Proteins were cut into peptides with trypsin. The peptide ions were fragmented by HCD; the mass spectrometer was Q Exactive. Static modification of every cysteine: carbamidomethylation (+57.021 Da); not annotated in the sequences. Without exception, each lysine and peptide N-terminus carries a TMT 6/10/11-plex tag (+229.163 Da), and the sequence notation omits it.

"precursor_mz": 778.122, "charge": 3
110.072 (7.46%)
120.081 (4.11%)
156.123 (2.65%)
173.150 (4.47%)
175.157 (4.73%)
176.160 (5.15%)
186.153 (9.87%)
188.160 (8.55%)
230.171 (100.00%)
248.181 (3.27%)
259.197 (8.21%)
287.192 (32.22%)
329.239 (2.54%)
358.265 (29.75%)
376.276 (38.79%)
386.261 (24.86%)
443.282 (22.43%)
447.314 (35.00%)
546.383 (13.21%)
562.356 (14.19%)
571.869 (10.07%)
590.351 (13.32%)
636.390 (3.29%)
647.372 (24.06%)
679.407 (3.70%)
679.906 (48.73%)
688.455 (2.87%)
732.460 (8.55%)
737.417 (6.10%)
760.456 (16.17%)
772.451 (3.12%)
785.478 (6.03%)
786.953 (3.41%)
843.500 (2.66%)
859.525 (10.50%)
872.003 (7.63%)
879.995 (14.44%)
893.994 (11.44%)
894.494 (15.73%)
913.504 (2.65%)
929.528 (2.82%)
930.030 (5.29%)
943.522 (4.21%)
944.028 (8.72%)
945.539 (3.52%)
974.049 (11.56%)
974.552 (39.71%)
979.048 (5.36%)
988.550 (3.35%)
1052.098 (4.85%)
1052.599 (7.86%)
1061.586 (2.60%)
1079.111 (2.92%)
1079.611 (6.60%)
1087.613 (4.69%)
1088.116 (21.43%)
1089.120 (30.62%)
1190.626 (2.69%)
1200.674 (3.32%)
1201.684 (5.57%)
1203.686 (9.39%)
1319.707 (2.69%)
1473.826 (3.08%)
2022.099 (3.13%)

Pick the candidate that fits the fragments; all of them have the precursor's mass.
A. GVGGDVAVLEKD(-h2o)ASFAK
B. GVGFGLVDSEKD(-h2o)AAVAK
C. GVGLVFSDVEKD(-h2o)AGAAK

It's B: GVGFGLVDSEKD(-h2o)AAVAK. The b and y ion matches total 10 for A, 28 for B and 9 for C.

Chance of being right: 0.90
Fragment ions:
mz,ion
230.171,whole tag
679.906,y9²⁺
974.552,b8
376.276,y1
447.314,y2
287.192,b1
358.265,a2
386.261,b2
647.372,b5
443.282,b3
760.456,b6
894.494,b14²⁺ iso1
562.356,a4
590.351,b4
546.383,y3
974.049,y15²⁺
893.994,b14²⁺
859.525,b7
571.869,y7²⁺
944.028,b15²⁺ iso1
732.460,a6
259.197,a1
872.003,y13²⁺
737.417,y10²⁺
785.478,y6
979.048,b16²⁺
943.522,b15²⁺
120.081,immonium F
945.539,y14²⁺
786.953,y11²⁺
636.390,y8²⁺
772.451,p-NH3³⁺
1473.826,y10
688.455,y5
1190.626,b10
843.500,y12²⁺
1061.586,b9